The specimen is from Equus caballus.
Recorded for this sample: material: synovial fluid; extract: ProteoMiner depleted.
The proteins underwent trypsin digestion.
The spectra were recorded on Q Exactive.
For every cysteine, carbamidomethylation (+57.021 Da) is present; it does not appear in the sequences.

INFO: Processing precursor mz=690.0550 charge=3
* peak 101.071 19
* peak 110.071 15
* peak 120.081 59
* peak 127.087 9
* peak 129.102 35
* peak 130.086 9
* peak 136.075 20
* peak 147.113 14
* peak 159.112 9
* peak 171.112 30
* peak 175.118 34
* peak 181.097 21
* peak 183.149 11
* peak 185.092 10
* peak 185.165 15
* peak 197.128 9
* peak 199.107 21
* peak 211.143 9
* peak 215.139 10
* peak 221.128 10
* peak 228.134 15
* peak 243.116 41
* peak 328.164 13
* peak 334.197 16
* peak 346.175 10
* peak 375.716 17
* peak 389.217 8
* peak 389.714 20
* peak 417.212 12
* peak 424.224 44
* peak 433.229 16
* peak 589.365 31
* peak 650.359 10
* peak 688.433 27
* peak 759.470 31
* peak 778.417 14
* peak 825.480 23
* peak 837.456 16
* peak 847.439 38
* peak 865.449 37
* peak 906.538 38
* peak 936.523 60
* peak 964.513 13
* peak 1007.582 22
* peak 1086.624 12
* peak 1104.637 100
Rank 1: PLREPGQSVPTFAVTSLLR
Probability: 99%
PTMs: none
Chemical formula: C93H154N26O27
Precursor mass error: -2.2 ppm
Bonds covered: 11 of 18
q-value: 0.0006
Neutral mass: 2067.143 Da
Marked peaks: 101.071: Q immonium, 120.081: F immonium, 171.112: internal AV, 175.118: y1, 181.097: internal PT-H2O, 183.149: a2, 197.128: internal VP, 199.107: internal PT, 211.143: b2, 328.164: internal PTF-H2O, 346.175: internal PTF, 389.714: b7^2, 417.212: internal PTFA, 424.224: b8-H2O^2, 433.229: b8^2, 589.365: y5, 650.359: b6, 688.433: y6, 759.470: y7, 778.417: b7, 837.456: a8, 847.439: b8-H2O, 865.449: b8, 906.538: y8, 936.523: a9, 964.513: b9, 1007.582: y9, 1086.624: y10-H2O, 1104.637: y10